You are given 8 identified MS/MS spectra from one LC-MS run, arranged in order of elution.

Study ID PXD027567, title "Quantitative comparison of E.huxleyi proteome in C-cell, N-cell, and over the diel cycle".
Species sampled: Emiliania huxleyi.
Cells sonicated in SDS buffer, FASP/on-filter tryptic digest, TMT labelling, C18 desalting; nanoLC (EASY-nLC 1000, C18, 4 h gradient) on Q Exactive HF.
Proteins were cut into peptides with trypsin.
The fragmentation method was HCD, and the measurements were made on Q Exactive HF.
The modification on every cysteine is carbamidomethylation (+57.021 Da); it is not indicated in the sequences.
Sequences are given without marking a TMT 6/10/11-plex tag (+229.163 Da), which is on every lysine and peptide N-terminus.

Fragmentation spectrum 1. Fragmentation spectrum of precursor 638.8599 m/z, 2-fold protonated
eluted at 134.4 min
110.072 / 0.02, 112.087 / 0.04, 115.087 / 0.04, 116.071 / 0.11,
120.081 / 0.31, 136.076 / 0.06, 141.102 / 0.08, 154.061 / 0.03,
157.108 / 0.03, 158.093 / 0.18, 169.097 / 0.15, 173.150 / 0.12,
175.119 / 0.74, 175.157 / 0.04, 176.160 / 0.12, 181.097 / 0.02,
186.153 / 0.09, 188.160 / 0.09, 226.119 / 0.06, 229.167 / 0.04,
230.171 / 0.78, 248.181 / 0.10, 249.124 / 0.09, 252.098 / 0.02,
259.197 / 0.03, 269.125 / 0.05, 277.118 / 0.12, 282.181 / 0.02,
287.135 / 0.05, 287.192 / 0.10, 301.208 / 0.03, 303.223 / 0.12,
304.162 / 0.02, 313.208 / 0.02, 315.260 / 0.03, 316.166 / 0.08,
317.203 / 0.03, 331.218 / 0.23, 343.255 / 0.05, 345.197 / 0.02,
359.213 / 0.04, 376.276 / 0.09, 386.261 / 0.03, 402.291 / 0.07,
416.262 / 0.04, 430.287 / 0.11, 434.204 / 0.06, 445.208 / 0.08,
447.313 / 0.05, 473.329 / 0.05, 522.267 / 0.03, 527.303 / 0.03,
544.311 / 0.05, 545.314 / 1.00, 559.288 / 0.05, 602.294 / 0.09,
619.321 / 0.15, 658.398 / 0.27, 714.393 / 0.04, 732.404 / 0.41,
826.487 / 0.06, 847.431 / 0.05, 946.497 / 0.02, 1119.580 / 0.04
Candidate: TVDIPAFER
Confidence: confident
PTMs: only the fixed ones
Explained intensity: 76%
Cleavages seen: 8 of 8
Marked peaks: immonium R-NH3 = 112.09, immonium F = 120.08, int. PA-CO = 141.10, y1-H2O+ = 157.11, y1-NH3+ = 158.09, int. PA = 169.10, y1+ = 175.12, intact tag = 230.17, int. FE-CO = 249.12, int. FE = 277.12, int. IPA = 282.18, y2-NH3+ = 287.14, a1+ = 303.22, y2+ = 304.16, int. PAF = 316.17, b1+ = 331.22, a2+ = 402.29, b2+ = 430.29, y3-NH3+ = 434.20, int. PAFE = 445.21, y4+ = 522.27, b3-H2O+ = 527.30, b3+ = 545.31, y5-NH3+ = 602.29, y5+ = 619.32, b4+ = 658.40, y6-H2O+ = 714.39, y6+ = 732.40, b6+ = 826.49, y7+ = 847.43, y8+ = 946.50

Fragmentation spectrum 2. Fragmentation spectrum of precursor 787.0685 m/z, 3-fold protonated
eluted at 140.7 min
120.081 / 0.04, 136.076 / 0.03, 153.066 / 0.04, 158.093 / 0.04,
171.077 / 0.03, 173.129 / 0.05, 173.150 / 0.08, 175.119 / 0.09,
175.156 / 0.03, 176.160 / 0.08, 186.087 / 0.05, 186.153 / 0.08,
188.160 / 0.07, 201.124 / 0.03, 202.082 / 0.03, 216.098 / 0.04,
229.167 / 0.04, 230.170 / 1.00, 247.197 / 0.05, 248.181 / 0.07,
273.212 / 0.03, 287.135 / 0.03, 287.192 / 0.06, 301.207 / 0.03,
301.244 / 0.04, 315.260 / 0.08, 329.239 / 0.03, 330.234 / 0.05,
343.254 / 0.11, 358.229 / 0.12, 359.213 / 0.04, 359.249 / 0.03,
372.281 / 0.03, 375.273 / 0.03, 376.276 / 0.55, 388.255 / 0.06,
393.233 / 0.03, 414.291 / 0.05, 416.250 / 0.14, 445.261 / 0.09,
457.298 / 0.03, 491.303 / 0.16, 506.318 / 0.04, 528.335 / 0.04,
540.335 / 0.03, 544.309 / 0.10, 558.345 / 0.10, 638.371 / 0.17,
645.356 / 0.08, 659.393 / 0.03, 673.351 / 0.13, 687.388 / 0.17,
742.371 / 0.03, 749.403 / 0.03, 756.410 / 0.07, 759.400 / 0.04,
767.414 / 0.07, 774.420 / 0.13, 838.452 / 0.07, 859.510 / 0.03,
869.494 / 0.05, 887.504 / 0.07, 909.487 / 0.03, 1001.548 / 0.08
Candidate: QSLESLNSM(+15.99)TNAAEFDK
Confidence: confident
PTMs: oxidation on M9
Explained intensity: 60%
Cleavages seen: 13 of 16
Marked peaks: immonium F = 120.08, intact tag = 230.17, int. TNA = 287.14, a1+ = 330.23, b1+ = 358.23, y1-NH3+ = 359.25, y1+ = 376.28, b2+ = 445.26, y2+ = 491.30, b3-H2O+ = 540.34, b3+ = 558.35, y3+ = 638.37, a4+ = 659.39, b4+ = 687.39, y4-H2O+ = 749.40, b5-H2O+ = 756.41, y4+ = 767.41, b5+ = 774.42, y5+ = 838.45, a6+ = 859.51, b6-H2O+ = 869.49, b6+ = 887.50, y6+ = 909.49, b7+ = 1001.55

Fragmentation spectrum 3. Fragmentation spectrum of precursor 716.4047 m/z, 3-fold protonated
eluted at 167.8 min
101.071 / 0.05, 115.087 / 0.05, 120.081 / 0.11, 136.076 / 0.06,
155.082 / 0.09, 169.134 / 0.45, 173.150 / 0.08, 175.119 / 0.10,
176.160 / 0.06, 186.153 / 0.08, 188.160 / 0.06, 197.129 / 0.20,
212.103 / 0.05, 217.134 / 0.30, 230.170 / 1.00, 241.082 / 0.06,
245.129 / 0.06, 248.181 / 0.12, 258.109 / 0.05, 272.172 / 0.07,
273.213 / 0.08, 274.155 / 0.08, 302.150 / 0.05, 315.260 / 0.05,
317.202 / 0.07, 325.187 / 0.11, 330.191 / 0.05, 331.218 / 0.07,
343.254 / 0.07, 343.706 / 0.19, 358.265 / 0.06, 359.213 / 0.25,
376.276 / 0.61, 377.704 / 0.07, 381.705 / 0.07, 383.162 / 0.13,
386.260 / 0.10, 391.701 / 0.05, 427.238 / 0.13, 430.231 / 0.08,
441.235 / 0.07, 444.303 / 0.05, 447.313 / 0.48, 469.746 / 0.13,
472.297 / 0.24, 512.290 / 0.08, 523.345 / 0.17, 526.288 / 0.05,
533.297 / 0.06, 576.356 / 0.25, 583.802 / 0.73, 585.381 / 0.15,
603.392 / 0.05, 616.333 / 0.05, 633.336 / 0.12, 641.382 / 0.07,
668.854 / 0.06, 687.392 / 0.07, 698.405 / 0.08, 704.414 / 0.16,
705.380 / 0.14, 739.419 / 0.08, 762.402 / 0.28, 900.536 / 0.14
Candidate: GVM(+15.99)TAGPFAGLPVQEAK
Confidence: confident
PTMs: oxidation on M3
Explained intensity: 44%
Cleavages seen: 9 of 16
Marked peaks: immonium Q = 101.07, immonium F = 120.08, intact tag = 230.17, int. GPF = 302.15, int. PVQ = 325.19, y4-H2O++ = 343.71, a2+ = 358.27, y1+ = 376.28, b2+ = 386.26, y2+ = 447.31, b3+ = 533.30, y3+ = 576.36, b4-H2O+ = 616.33, b5-CH4SO+ = 641.38, y4-NH3+ = 687.39, b6-CH4SO+ = 698.41, y4+ = 704.41, b5+ = 705.38, b6+ = 762.40, y6+ = 900.54

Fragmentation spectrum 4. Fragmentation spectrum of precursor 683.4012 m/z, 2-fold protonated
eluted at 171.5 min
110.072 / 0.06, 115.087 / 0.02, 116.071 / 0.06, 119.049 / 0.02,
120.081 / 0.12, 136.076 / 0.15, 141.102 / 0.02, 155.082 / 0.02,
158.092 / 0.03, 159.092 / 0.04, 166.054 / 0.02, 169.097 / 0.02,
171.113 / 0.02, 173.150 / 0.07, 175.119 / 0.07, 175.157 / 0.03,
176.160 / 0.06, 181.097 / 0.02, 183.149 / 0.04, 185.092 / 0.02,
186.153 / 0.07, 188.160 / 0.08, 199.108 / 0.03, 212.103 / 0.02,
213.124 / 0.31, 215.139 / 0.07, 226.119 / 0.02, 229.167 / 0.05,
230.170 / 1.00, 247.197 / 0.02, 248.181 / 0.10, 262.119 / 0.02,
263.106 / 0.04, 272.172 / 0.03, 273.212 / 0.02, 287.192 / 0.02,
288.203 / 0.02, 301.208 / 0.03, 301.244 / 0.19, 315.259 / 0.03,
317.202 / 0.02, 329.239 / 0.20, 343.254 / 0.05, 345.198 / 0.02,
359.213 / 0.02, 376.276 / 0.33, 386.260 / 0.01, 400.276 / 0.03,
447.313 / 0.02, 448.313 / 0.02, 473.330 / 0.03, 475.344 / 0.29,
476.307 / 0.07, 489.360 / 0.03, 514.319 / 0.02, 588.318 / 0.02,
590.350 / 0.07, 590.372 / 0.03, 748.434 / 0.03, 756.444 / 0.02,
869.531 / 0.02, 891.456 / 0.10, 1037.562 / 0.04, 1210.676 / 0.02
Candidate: VFNWDVK
Confidence: confident
PTMs: only the fixed ones
Explained intensity: 55%
Cleavages seen: 6 of 6
Source protein: Prefoldin subunit 3 (EHUX00137_LOCUS31681, R1DNI8)
Marked peaks: immonium F = 120.08, immonium W = 159.09, intact tag = 230.17, a1+ = 301.24, b1+ = 329.24, y1+ = 376.28, a2+ = 448.31, y2+ = 475.34, b2+ = 476.31, b3+ = 590.35, y3+ = 590.37, b5+ = 891.46, y6+ = 1037.56

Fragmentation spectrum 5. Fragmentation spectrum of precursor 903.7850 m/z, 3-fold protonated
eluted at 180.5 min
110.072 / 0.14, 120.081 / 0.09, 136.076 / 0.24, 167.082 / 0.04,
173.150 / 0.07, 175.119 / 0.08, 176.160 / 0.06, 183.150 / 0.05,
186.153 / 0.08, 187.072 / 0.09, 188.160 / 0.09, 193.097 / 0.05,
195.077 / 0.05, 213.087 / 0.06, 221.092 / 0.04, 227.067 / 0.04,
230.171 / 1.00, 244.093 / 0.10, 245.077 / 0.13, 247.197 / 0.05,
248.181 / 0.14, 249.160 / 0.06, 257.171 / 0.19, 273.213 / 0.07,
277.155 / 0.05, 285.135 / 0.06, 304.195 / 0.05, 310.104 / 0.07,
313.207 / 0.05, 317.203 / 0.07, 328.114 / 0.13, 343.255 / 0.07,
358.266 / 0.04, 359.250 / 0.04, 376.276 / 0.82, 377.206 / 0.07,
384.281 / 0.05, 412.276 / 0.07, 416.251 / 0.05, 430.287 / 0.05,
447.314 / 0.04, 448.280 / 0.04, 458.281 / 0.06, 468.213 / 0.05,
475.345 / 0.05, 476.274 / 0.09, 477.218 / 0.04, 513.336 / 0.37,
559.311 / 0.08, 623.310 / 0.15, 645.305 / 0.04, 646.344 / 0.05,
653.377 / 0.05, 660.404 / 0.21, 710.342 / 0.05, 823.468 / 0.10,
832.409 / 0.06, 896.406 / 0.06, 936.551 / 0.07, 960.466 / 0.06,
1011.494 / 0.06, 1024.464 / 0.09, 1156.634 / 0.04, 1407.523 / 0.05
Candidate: M(+15.99)VM(+15.99)SGEGADETLAGYLYFHK
Confidence: confident
PTMs: oxidation on M1 and oxidation on M3
Explained intensity: 72%
Cleavages seen: 12 of 19
Source protein: asparagine synthase (glutamine-hydrolyzing) (EMIHUDRAFT_66467, R1E035)
Marked peaks: immonium H = 110.07, immonium F = 120.08, immonium Y = 136.08, int. GE = 187.07, int. GY-CO = 193.10, int. GY = 221.09, int. DE-H2O = 227.07, intact tag = 230.17, int. GEG = 244.09, int. DE = 245.08, int. YL-CO = 249.16, y2++ = 257.17, int. YL = 277.16, int. FH = 285.14, y1-H2O+ = 358.27, y1-NH3+ = 359.25, y1+ = 376.28, b1+ = 377.21, b2-CH4SO+ = 412.28, a2+ = 448.28, b2+ = 476.27, y2+ = 513.34, b3-CH4SO+ = 559.31, b3+ = 623.31, b4-CH4SO+ = 646.34, y3+ = 660.40, b4+ = 710.34, y4+ = 823.47, b6-CH4SO+ = 832.41, b6+ = 896.41, y5+ = 936.55, b8-CH4SO+ = 960.47, b8+ = 1024.46, y7+ = 1156.63

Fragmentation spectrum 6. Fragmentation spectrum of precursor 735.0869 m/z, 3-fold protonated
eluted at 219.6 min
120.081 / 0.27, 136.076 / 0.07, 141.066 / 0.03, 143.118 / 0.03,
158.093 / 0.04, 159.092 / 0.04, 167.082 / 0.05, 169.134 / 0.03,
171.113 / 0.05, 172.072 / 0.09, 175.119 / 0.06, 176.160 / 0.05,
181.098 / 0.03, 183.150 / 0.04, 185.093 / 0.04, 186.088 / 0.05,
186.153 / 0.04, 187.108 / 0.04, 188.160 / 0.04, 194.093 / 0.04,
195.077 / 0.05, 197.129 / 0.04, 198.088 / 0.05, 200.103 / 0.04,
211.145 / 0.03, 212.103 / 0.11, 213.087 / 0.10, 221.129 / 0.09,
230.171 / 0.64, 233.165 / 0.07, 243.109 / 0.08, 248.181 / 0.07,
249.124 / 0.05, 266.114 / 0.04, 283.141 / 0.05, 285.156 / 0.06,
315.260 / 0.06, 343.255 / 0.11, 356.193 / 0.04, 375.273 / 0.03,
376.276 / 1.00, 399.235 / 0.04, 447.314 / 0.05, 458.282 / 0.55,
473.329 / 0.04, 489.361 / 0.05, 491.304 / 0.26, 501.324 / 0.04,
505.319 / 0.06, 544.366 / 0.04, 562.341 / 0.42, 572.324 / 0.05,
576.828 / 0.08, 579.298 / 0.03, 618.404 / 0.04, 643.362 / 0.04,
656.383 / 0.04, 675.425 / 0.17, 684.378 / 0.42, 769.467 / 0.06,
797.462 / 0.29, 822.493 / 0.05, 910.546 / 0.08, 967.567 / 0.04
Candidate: LDPEILGNAQTFIADK
Confidence: confident
PTMs: only the fixed ones
Explained intensity: 76%
Cleavages seen: 11 of 15
Marked peaks: immonium F = 120.08, int. LG-CO = 143.12, int. NA-CO = 158.09, int. LG = 171.11, int. GN = 172.07, int. DP-CO = 185.09, int. NA = 186.09, int. AQ = 200.10, int. DP = 213.09, int. TF-CO = 221.13, intact tag = 230.17, int. GNA = 243.11, int. TF = 249.12, int. LGN = 285.16, a1+ = 315.26, b1+ = 343.26, int. LGNA = 356.19, y1+ = 376.28, b2+ = 458.28, y2+ = 491.30, y3+ = 562.34, a4+ = 656.38, y4+ = 675.43, b4+ = 684.38, a5+ = 769.47, b5+ = 797.46, y5+ = 822.49, b6+ = 910.55, b7+ = 967.57

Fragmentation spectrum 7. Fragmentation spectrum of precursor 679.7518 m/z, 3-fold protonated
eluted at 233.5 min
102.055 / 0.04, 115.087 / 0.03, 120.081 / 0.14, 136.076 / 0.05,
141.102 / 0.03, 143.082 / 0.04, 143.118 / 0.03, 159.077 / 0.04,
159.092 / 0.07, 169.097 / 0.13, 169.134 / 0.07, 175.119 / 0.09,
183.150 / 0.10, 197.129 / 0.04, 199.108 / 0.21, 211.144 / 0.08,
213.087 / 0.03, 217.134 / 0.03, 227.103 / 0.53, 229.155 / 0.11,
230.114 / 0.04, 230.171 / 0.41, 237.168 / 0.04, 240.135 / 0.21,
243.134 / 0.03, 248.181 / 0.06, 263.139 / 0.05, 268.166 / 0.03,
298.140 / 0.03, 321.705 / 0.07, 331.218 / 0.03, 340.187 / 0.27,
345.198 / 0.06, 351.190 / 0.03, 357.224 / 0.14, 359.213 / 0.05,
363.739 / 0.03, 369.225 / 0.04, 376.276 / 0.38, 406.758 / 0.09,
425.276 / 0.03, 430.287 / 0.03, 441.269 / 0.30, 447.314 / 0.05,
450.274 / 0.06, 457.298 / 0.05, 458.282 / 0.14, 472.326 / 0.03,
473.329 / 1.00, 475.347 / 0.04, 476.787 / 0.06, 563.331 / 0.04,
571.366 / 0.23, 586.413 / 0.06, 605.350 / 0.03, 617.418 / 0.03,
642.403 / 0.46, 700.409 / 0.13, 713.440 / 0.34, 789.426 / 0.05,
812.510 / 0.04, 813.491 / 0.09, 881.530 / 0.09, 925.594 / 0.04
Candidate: DLLAAVSAAAPELLPK
Confidence: confident
PTMs: only the fixed ones
Explained intensity: 53%
Cleavages seen: 10 of 15
Marked peaks: immonium E = 102.06, int. SAA = 230.11, intact tag = 230.17, y2++ = 237.17, int. AAP = 240.14, int. APE = 298.14, int. PEL = 340.19, b1+ = 345.20, y1+ = 376.28, a2+ = 430.29, b2+ = 458.28, y2+ = 473.33, b3+ = 571.37, y3+ = 586.41, b4+ = 642.40, b5+ = 713.44, b6+ = 812.51, b7-H2O+ = 881.53, y6+ = 925.59

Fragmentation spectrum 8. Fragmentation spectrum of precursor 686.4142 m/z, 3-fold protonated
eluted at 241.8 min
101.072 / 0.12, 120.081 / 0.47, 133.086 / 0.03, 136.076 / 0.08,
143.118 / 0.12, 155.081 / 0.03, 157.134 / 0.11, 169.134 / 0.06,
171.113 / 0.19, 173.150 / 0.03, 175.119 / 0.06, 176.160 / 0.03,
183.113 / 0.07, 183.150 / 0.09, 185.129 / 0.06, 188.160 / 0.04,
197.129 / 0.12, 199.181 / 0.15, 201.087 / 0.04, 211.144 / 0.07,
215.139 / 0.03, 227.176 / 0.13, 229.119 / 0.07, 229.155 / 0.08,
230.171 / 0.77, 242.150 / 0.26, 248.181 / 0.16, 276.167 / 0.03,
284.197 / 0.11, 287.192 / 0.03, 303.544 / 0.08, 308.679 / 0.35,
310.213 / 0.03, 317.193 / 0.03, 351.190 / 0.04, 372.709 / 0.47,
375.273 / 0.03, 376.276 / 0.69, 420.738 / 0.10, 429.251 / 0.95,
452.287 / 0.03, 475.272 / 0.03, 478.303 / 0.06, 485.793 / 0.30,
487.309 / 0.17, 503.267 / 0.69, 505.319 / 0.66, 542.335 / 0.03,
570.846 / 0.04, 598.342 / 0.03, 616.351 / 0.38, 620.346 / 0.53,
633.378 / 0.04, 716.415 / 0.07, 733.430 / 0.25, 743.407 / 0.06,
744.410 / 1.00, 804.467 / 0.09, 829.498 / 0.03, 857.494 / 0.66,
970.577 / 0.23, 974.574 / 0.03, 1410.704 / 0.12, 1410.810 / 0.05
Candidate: GSELQLLLGLALDEK
Confidence: confident
PTMs: only the fixed ones
Explained intensity: 64%
Cleavages seen: 12 of 14
Source protein: CS domain-containing protein (EHUX00137_LOCUS7672, A0A7S3RTE5)
Marked peaks: immonium Q = 101.07, int. LG-CO = 143.12, int. LA-CO = 157.13, int. LG = 171.11, int. LA = 185.13, int. LL-CO = 199.18, int. LL = 227.18, int. LD = 229.12, intact tag = 230.17, int. LQ = 242.15, int. LLG = 284.20, b1+ = 287.19, y1+ = 376.28, a3+ = 475.27, y2-H2O+ = 487.31, b3+ = 503.27, y2+ = 505.32, b4-H2O+ = 598.34, b4+ = 616.35, y3+ = 620.35, a5+ = 716.42, y4+ = 733.43, b5+ = 744.41, y5+ = 804.47, a6+ = 829.50, b6+ = 857.49, b7+ = 970.58, y7+ = 974.57